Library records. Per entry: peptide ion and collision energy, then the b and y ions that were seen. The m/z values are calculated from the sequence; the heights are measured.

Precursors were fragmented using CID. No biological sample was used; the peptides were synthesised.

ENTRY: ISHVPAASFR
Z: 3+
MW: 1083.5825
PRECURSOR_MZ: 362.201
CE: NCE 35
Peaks
324.68 | 999 "y6++" / 409.22 | 877 "y3" / 480.26 | 661 "y4" / 486.26 | 573 "y9++" / 303.17 | 506 "b6++"
338.18 | 302 "b3" / 338.69 | 302 "b7++" / 437.25 | 282 "b4" / 322.19 | 256 "y2" / 205.11 | 212 "y3++"
240.63 | 211 "y4++" / 605.34 | 173 "b6" / 551.29 | 112 "y5" / 267.66 | 104 "b5++" / 676.38 | 89 "b7"
648.35 | 73 "y6" / 382.21 | 51 "b8++" / 175.12 | 43 "y1" / 219.13 | 39 "b4++" / 374.21 | 37 "y7++"
442.74 | 32 "y8++" / 201.12 | 23 "b2" / 534.30 | 18 "b5" / 161.60 | 8 "y2++" / 455.74 | 6 "b9++"
276.15 | 2 "y5++" / 747.41 | 1 "y7" / 763.41 | 1 "b8"
END

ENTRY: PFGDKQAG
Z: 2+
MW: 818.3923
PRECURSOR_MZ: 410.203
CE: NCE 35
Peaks
575.28 | 999 "y6" / 372.69 | 347 "b7++" / 722.35 | 319 "y7" / 245.13 | 248 "b2" / 545.27 | 126 "b5"
417.18 | 71 "b4" / 403.23 | 49 "y4" / 673.33 | 44 "b6" / 147.08 | 39 "y2" / 302.15 | 38 "b3"
275.14 | 38 "y3" / 337.17 | 37 "b6++" / 518.26 | 35 "y5" / 361.68 | 26 "y7++" / 273.14 | 12 "b5++"
744.37 | 4 "b7" / 202.12 | 3 "y4++"
END

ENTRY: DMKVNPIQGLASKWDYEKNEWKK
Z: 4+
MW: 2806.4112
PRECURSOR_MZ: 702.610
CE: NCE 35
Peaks
1005.51 | 999 "y16++" / 941.48 | 874 "y15++" / 588.28 | 388 "b5" / 887.78 | 340 "b22+++" / 854.46 | 283 "y21+++"
856.43 | 226 "y13++" / 562.79 | 206 "y8++" / 842.43 | 197 "b15++" / 820.91 | 187 "y12++" / 670.67 | 164 "y16+++"
988.48 | 147 "b17++" / 685.33 | 135 "b6" / 798.42 | 115 "b7" / 627.99 | 112 "y15+++" / 912.97 | 111 "y14++"
740.72 | 109 "y18+++" / 571.29 | 102 "y13+++" / 343.17 | 92 "b6++" / 778.73 | 89 "y19+++" / 783.05 | 75 "b20+++"
474.24 | 73 "b4" / 1110.58 | 72 "y18++" / 713.34 | 68 "y10++" / 777.39 | 64 "y11++" / 590.33 | 61 "y4"
923.96 | 61 "b16++" / 461.29 | 56 "y3" / 461.59 | 56 "b13+++" / 784.92 | 51 "b14++" / 832.47 | 49 "y6"
983.50 | 44 "b9" / 659.32 | 42 "b17+++" / 608.98 | 41 "y14+++" / 399.71 | 37 "b7++" / 416.74 | 35 "y6++"
492.25 | 34 "b9++" / 845.08 | 31 "b21+++" / 926.48 | 30 "b8" / 620.30 | 26 "y9++" / 548.79 | 26 "b10++"
463.74 | 25 "b8++" / 1124.57 | 24 "y8" / 375.17 | 24 "b3" / 375.53 | 24 "y8+++" / 1052.53 | 22 "b18++"
616.31 | 20 "b16+++" / 584.31 | 19 "b11++" / 691.88 | 17 "b13++" / 740.04 | 17 "b19+++" / 1096.58 | 16 "b10"
961.51 | 15 "y7" / 1062.05 | 14 "y17++" / 1167.60 | 12 "y19++" / 1167.62 | 12 "b11" / 247.07 | 12 "b2"
1425.68 | 12 "y10" / 1174.07 | 11 "b20++" / 1239.60 | 11 "y9" / 518.60 | 10 "y11+++" / 481.26 | 10 "y7++"
704.37 | 9 "y5" / 352.69 | 8 "y5++" / 275.21 | 7 "y2" / 561.96 | 6 "b15+++" / 523.61 | 6 "b14+++"
294.64 | 5 "b5++" / 1109.55 | 5 "b19++" / 1254.65 | 4 "b12" / 321.17 | 3 "y7+++" / 235.46 | 2 "y5+++"
1217.13 | 2 "y20++" / 231.15 | 2 "y3++" / 1553.77 | 1 "y11" / 1382.75 | 1 "b13" / 1640.81 | 1 "y12"
278.16 | 1 "y6+++" / 1346.70 | 1 "y22++" / 1846.92 | 1 "b16" / 197.45 | 1 "y4+++"
END

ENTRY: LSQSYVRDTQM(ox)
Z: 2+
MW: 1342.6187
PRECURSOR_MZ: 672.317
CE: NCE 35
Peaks
765.36 | 999 "y6" / 1178.58 | 688 "b10" / 666.29 | 560 "y5" / 1015.45 | 486 "y8" / 572.26 | 472 "y9++"
928.42 | 354 "y7" / 1050.52 | 351 "b9" / 579.28 | 252 "b5" / 834.45 | 241 "b7" / 949.47 | 189 "b8"
589.79 | 186 "b10++" / 615.77 | 127 "y10++" / 510.19 | 107 "y4" / 416.21 | 102 "b4" / 395.16 | 90 "y3"
329.18 | 82 "b3" / 294.11 | 81 "y2" / 1143.51 | 44 "y9" / 678.35 | 26 "b6" / 1230.54 | 20 "y10"
464.71 | 20 "y7++" / 201.12 | 13 "b2" / 475.24 | 13 "b8++" / 383.18 | 6 "y6++" / 508.23 | 5 "y8++"
333.65 | 3 "y5++"
END

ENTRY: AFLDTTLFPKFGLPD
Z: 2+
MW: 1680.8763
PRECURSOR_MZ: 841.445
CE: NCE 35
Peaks
773.42 | 999 "y7" / 920.49 | 782 "y8" / 1451.79 | 757 "b13" / 909.47 | 543 "b8" / 774.93 | 368 "b14++"
1033.57 | 242 "y9" / 762.40 | 231 "b7" / 1134.62 | 123 "y10" / 1281.69 | 56 "b11" / 1235.67 | 49 "y11"
1350.69 | 38 "y12" / 1338.71 | 36 "b12" / 1006.52 | 28 "b9" / 675.85 | 21 "y12++" / 669.86 | 9 "b12++"
1463.78 | 7 "y13" / 805.93 | 6 "y14++" / 460.75 | 2 "y8++" / 567.81 | 1 "y10++" / 1548.85 | 1 "b14"
1610.85 | 1 "y14"
END

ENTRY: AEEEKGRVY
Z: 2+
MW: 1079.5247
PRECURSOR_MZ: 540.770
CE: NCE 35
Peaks
494.27 | 999 "y4" / 622.37 | 642 "y5" / 459.17 | 627 "b4" / 450.23 | 621 "b8++" / 440.73 | 600 "y7++"
751.41 | 526 "y6" / 400.70 | 519 "b7++" / 880.45 | 336 "y7" / 201.09 | 307 "b2" / 505.25 | 284 "y8++"
330.13 | 149 "b3" / 376.21 | 105 "y6++" / 800.39 | 94 "b7" / 437.25 | 85 "y3" / 281.15 | 64 "y2"
182.08 | 56 "y1" / 311.69 | 54 "y5++" / 899.46 | 40 "b8" / 587.27 | 32 "b5" / 644.29 | 29 "b6"
294.14 | 20 "b5++" / 1009.49 | 5 "y8"
END

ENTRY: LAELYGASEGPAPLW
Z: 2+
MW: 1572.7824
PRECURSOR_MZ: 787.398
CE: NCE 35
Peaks
856.42 | 999 "y8" / 718.38 | 788 "b7" / 1159.56 | 634 "b12" / 415.23 | 361 "y3" / 1369.70 | 339 "b14"
640.35 | 288 "y6" / 934.45 | 250 "b9" / 984.48 | 248 "y10" / 769.39 | 228 "y7" / 1147.54 | 154 "y11"
590.32 | 131 "b5" / 991.47 | 72 "b10" / 427.26 | 57 "b4" / 805.41 | 53 "b8" / 583.32 | 52 "y5"
1260.63 | 48 "y12" / 314.17 | 39 "b3" / 647.34 | 38 "b6" / 927.46 | 35 "y9" / 318.18 | 11 "y2"
1088.53 | 8 "b11" / 1256.62 | 8 "b13" / 1460.71 | 8 "y14" / 486.27 | 6 "y4" / 1389.67 | 2 "y13"
END

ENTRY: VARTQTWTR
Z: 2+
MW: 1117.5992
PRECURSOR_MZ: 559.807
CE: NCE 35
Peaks
792.40 | 999 "y6" / 944.49 | 517 "b8" / 843.45 | 419 "b7" / 691.35 | 348 "y5" / 657.37 | 295 "b6"
175.12 | 240 "y1" / 327.21 | 226 "b3" / 510.27 | 203 "y8++" / 462.25 | 202 "y3" / 474.75 | 199 "y7++"
428.26 | 155 "b4" / 276.17 | 98 "y2" / 472.75 | 44 "b8++" / 422.23 | 42 "b7++" / 171.11 | 41 "b2"
563.29 | 32 "y4" / 329.19 | 25 "b6++" / 396.70 | 20 "y6++" / 282.15 | 20 "y4++" / 214.63 | 17 "b4++"
346.18 | 14 "y5++" / 948.50 | 11 "y7" / 556.32 | 5 "b5" / 1019.54 | 4 "y8"
END